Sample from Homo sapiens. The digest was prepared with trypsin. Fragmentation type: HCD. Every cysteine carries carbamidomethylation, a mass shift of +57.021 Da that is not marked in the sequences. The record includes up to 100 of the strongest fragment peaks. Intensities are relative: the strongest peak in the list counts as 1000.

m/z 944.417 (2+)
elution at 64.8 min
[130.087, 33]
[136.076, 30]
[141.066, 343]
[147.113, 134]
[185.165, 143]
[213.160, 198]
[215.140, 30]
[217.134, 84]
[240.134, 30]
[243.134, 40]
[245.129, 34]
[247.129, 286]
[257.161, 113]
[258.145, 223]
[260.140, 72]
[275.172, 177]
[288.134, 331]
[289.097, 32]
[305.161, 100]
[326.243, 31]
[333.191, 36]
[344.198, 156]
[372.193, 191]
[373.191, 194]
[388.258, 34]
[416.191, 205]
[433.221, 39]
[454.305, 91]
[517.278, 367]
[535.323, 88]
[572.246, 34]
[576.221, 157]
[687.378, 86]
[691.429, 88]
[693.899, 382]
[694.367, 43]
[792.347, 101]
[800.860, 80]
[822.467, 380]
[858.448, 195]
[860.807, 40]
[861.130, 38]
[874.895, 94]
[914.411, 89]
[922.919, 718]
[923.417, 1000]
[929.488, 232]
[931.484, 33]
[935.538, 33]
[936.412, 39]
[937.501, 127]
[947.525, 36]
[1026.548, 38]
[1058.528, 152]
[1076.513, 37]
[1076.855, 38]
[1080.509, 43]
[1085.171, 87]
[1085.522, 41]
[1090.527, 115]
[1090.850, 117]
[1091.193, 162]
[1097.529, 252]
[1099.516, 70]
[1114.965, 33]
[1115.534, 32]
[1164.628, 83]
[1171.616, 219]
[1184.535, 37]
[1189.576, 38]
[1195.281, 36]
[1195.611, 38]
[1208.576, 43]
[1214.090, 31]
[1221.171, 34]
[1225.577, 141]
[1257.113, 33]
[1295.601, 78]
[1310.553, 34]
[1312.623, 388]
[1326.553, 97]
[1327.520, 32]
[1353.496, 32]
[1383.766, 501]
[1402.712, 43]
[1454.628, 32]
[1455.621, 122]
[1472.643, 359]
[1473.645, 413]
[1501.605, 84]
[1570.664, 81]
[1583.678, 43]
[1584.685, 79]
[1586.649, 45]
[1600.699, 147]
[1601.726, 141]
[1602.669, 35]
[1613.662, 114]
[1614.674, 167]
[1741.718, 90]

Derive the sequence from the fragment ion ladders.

The precursor ion (m/z 944.417, charge 2+) has a neutral mass of 1886.819 Da.

y series, C-terminal residue first, counted from water plus a proton (19.018):
y1 147.113: +128.095 = K
y2 275.172: +128.059 = Q
y3 388.258: +113.086 = L/I
y4 535.323: +147.065 = F
y5 691.429: +156.106 = R
y6 822.467: +131.038 = M
y7 937.501: +115.034 = D
y8 1097.529: +160.028 = C(+57.02)
y9 1225.577: +128.048 = Q
y10 1312.623: +87.046 = S
y11 1472.643: +160.020 = C(+57.02)
y12 1600.699: +128.056 = Q
Last y -> MH+ (whole peptide): 287.13 = possibly M + R, or T + W (order not shown)

b series, read from the N-terminus, starting from a proton (1.007):
b1 141.066: +140.059 = P with the terminal +43.01
b2 288.134: +147.068 = F
b3 416.191: +128.057 = Q
b4 576.221: +160.030 = C(+57.02)
b(n) 1353.496: +777.275 = residues not identified by this step
b(n) 1613.662: +260.166 = possibly F + L/I (order not shown)
b(n) 1741.718: +128.056 = Q
The last b ion falls 128.10 short of MH+ minus water, which corresponds to K

[Carbamyl]-PFQCSQCDMRFIQK is the matched peptide, and its calculated mass is 1886.823 Da. These steps cannot tell L from I.

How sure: 99%
Interpreted peaks: y11 M+1 (1473.645); y10 (1312.623); y6 (822.467); y11 (1472.643); b1 (141.066); b2 (288.134); y8 (1097.529); y2-NH3 (258.145); b3 (416.191); y2 (275.172); b12 M+1 (1614.674); b4 (576.221); y12 (1600.699); y9 (1225.577); y1 (147.113); y7 (937.501); y11-NH3 (1455.621); b12 (1613.662); y2-H2O (257.161); y12-NH3²⁺ (792.347); b13 (1741.718); y5 (691.429); y4 (535.323); y12²⁺ (800.860); y12-NH3 M+1 (1584.685); y10-NH3 (1295.601); a2 (260.140); y8-NH3 (1080.509); y9-NH3 (1208.576); y12-NH3 (1583.678); y3 (388.258); y1-NH3 (130.087); y11-H2O (1454.628); b10 (1353.496)